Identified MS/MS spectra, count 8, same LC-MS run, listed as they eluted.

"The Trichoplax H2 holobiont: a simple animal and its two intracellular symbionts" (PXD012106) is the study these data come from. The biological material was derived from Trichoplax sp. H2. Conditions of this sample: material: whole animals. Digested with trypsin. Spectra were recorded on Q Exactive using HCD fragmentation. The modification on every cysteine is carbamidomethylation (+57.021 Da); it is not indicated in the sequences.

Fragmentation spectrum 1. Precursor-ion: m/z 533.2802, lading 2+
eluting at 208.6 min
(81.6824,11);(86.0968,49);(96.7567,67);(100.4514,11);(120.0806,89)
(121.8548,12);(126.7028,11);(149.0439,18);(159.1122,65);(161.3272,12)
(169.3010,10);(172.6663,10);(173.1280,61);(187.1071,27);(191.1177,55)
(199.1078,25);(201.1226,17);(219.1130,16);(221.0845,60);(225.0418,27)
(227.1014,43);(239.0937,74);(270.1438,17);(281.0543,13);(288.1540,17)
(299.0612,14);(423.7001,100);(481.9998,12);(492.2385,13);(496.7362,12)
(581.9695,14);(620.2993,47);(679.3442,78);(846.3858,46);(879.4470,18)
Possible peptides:
1) SVTVSSSGVSR: 90%
Peaks accounted for: 159.1122 [a2]; 187.1071 [b2]; 270.1438 [b3-H2O]; 288.1540 [b3]; 679.3442 [y7]; 879.4470 [y9]

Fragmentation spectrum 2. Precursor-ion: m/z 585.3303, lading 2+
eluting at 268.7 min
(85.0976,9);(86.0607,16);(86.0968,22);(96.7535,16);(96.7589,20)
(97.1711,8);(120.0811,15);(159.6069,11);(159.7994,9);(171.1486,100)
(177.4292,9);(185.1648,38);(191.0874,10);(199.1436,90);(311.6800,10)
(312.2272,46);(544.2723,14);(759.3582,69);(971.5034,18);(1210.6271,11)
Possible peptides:
1) VVLVNTGPDAGK: 90%
Peaks accounted for: 86.0968 [imm L/I]; 171.1486 [a2]; 199.1436 [b2]; 312.2272 [b3]; 544.2723 [y6]; 759.3582 [y8]; 971.5034 [y10]

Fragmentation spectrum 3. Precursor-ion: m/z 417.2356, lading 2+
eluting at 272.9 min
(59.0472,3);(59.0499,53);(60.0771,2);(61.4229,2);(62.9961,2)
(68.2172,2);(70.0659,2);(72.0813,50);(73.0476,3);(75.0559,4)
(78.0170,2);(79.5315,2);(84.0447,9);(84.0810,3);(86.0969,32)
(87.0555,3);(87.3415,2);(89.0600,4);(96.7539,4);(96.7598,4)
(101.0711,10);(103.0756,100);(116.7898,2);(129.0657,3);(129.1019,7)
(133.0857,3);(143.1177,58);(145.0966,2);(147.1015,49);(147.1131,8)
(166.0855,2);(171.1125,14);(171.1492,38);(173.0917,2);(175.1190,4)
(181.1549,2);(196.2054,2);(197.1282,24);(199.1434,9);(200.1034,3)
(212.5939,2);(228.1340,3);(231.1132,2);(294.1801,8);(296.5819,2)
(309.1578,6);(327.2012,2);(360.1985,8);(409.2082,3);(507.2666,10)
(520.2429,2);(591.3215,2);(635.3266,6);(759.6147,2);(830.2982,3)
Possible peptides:
1) VVQFGQR: 90%
Peaks accounted for: 72.0813 [imm V]; 84.0447 [imm Q-NH3]; 101.0711 [imm Q]; 171.1492 [a2]; 175.1190 [y1]; 199.1434 [b2]; 327.2012 [b3]; 360.1985 [y3]; 507.2666 [y4]; 635.3266 [y5]

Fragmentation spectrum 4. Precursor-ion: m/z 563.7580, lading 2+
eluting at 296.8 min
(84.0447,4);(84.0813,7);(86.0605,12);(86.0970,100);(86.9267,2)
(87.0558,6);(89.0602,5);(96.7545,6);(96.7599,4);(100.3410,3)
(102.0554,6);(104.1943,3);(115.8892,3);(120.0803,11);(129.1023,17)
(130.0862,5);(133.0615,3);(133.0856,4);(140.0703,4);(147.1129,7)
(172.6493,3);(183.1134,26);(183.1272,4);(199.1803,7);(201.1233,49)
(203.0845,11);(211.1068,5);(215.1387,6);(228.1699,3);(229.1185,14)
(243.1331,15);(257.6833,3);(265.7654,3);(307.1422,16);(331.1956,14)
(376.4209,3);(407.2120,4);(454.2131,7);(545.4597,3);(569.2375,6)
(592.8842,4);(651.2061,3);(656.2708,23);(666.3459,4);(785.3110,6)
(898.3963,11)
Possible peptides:
1) EVLESDFCK: 99%
Peaks accounted for: 84.0447 [imm E-H2O]; 84.0813 [imm K-NH3]; 86.0970 [imm L/I]; 102.0554 [a1]; 120.0803 [imm F]; 129.1023 [y1-H2O]; 130.0862 [y1-NH3]; 147.1129 [y1]; 201.1233 [a2]; 211.1068 [b2-H2O]; 215.1387 [internal LE-CO]; 229.1185 [b2]; 243.1331 [internal LE]; 307.1422 [y2]; 454.2131 [y3]; 569.2375 [y4]; 656.2708 [y5]; 785.3110 [y6]; 898.3963 [y7]

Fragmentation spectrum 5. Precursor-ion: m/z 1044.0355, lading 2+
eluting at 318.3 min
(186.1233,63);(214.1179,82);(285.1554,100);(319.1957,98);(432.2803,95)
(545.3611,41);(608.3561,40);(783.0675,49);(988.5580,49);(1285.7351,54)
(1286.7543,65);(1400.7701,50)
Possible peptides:
1) NVASNSNDPSLQDTVIITAK: 90%
Peaks accounted for: 186.1233 [a2]; 214.1179 [b2]; 285.1554 [b3]; 319.1957 [y3]; 432.2803 [y4]; 545.3611 [y5]; 988.5580 [y9]; 1285.7351 [y12]; 1400.7701 [y13]

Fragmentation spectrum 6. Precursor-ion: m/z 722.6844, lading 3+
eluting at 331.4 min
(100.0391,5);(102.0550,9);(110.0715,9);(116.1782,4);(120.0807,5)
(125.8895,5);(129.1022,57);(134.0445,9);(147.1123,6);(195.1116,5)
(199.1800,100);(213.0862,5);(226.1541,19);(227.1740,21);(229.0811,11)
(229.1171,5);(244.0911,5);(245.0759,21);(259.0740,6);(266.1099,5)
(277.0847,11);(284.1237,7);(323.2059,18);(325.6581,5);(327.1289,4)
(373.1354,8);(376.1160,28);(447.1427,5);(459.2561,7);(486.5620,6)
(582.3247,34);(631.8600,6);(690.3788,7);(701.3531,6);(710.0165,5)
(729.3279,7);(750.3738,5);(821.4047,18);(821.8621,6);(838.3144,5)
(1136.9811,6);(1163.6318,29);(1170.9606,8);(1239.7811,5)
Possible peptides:
1) (+42.01)-GEM(+15.99)ANDVEVPTFKGEGTKAK: 90%
Peaks accounted for: 100.0391 [b1]; 102.0550 [imm E]; 120.0807 [imm F]; 129.1022 [y1-H2O]; 147.1123 [y1]; 229.0811 [b2]; 244.0911 [internal GEG]; 376.1160 [b3]; 582.3247 [y11++]; 631.8600 [y12++]; 690.3788 [y7]; 701.3531 [precursor-CH4SO+++]; 1163.6318 [y11]

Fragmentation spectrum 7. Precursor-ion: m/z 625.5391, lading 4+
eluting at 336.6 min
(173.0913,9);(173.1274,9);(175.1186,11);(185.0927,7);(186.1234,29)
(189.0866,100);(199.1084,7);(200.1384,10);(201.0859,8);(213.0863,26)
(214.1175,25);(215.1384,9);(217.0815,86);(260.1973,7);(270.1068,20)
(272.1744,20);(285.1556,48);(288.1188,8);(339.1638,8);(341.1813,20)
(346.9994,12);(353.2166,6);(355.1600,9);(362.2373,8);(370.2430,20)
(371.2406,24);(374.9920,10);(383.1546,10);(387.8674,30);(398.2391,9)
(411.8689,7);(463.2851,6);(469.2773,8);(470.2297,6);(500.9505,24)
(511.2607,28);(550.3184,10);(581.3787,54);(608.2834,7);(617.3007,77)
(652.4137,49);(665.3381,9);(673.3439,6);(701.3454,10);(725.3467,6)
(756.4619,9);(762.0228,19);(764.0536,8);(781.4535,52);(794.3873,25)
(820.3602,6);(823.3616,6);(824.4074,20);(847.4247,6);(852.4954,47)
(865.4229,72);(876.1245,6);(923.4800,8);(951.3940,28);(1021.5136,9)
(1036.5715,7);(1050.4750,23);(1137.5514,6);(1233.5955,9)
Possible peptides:
1) SEATVKDGEFSDPDGVAEDSTSKK: 90%
Peaks accounted for: 189.0866 [a2]; 217.0815 [b2]; 270.1068 [b3-H2O]; 288.1188 [b3]; 362.2373 [y3]; 411.8689 [y12+++]; 463.2851 [y4]; 511.2607 [y10++]; 550.3184 [y5]; 617.3007 [y12++]; 794.3873 [y7]; 865.4229 [y8]; 1021.5136 [y10]; 1233.5955 [y12]

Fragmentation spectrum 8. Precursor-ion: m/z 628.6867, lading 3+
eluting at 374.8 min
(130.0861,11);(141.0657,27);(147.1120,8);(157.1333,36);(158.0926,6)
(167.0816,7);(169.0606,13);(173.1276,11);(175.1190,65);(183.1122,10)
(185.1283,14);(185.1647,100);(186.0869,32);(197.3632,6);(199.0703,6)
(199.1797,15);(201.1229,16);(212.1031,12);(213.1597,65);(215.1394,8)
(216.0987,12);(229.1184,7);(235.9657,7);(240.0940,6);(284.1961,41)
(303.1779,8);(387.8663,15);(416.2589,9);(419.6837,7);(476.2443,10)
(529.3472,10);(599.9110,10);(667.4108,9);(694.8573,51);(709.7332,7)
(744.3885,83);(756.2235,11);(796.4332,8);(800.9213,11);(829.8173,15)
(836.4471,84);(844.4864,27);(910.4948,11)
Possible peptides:
1) VIAIVGDDEKIELAKDR: 90%
Peaks accounted for: 157.1333 [internal IA-CO]; 158.0926 [y1-NH3]; 175.1190 [y1]; 185.1283 [internal IA]; 185.1647 [a2]; 213.1597 [b2]; 284.1961 [b3]; 694.8573 [y12++]; 744.3885 [y13++]; 836.4471 [y15++]; 844.4864 [y7]